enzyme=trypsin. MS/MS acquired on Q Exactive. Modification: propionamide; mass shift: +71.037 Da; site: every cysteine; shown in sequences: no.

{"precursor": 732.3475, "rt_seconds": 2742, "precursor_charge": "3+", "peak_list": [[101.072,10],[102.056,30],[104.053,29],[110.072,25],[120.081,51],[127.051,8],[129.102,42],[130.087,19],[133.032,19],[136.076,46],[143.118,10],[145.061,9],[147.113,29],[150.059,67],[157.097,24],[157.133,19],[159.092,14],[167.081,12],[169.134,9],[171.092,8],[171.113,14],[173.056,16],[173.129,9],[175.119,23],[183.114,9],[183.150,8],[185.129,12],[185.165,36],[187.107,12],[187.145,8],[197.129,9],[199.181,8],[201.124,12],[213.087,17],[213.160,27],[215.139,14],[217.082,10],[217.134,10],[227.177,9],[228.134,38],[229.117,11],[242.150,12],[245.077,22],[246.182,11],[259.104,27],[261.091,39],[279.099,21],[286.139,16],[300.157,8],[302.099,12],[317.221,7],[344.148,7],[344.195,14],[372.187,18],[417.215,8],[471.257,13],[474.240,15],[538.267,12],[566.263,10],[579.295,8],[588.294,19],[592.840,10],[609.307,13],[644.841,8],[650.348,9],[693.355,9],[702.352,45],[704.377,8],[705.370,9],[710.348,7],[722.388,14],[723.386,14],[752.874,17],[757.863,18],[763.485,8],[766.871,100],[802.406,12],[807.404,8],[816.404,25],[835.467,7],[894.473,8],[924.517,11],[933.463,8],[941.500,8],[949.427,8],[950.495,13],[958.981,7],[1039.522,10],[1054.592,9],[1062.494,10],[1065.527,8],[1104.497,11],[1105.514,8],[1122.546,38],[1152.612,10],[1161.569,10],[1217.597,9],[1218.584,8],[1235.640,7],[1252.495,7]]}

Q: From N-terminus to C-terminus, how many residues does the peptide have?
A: Length: 20 residues.

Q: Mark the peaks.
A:
y1 150.059
y2 279.099
b2 145.061
b3 259.104
b4 372.187
b5 471.257
b11^2 588.294
b12^2 644.841
b13^2 702.352
b14^2 766.871
b15^2 816.404
b18^2 958.981
y2-18 261.091
b2-18 127.051
b7-17 704.377
b11-18^2 579.295
b14-18^2 757.863
b15-18^2 807.404
a4 344.195
internal-LGD 286.139
internal-GDE 302.099
internal-DEV 344.148
imm E 102.056
imm M 104.053
imm H 110.072

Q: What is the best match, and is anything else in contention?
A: {"SGNIVLHTDHTLDEVLGDEM": 0.99}

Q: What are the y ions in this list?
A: y1 and y2.

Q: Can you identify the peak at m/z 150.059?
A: mz=150.059; ion=y1; description=the last residue (M), charge 1+

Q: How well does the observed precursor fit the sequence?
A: The expected m/z is 732.3477, making the error -0.2 ppm.

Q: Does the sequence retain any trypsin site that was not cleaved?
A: No missed sites.